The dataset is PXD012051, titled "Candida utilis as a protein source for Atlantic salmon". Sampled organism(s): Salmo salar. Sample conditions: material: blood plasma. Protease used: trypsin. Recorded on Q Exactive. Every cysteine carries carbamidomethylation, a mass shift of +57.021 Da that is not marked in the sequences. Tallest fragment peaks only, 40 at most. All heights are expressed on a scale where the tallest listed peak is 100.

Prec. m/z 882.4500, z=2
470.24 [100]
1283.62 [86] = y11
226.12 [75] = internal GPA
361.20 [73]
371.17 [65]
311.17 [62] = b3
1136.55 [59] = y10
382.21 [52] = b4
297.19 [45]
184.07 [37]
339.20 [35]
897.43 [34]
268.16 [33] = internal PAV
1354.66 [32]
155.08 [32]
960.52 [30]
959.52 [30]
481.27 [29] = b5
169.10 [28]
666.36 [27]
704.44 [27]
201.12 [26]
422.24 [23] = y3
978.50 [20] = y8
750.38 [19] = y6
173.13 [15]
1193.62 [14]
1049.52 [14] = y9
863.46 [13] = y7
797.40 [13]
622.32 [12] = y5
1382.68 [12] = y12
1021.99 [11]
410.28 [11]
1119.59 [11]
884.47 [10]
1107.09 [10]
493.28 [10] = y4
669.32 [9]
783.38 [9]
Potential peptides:
* (+43.01)-LGPAVFSADIQEAFQK: 0.85
PTMs: carbamylation on the N-terminus
Calculated mass: 1762.8890 Da
Precursor error: -2.0 ppm
Bonds covered: 11 of 15
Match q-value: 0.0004
Measured neutral mass: 1762.885 Da